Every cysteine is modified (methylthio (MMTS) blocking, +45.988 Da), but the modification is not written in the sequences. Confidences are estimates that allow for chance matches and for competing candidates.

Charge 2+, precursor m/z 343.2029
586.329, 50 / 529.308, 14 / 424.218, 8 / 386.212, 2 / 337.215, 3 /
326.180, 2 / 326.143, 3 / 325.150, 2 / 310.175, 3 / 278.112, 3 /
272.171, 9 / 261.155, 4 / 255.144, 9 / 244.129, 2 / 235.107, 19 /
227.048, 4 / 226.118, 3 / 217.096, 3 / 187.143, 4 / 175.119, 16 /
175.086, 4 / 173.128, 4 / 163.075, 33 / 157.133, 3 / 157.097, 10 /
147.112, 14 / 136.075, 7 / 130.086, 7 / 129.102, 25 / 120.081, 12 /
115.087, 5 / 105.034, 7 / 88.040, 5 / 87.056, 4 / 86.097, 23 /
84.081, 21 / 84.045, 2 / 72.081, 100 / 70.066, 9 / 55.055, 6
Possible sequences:
1) VGGSLPR	secure, 98%
Theoretical neutral mass: 684.3919 Da; Precursor mass error: -0.9 ppm; Backbone bonds with an ion: 4 of 6; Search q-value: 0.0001; Source protein: Protein NSG2 (NSG2, P53898); Position in protein: 71-77; Protein's organism: Saccharomyces cerevisiae
Labelled peaks:
175.119 → y1
272.171 → y2
529.308 → y5
586.329 → y6
157.097 → b2
255.144 → y2-NH3
129.102 → a2
70.066 → imm(P)
72.081 → imm(V)
86.097 → imm(L/I)

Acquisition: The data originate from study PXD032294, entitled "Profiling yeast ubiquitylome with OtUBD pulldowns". Species of origin: Saccharomyces cerevisiae. Conditions of this sample: material: whole cell lysate, affinity pulldown eluate; medium: YPD; time: mid-exponential phase. Digest: trypsin. The instrument in this experiment was Q Exactive.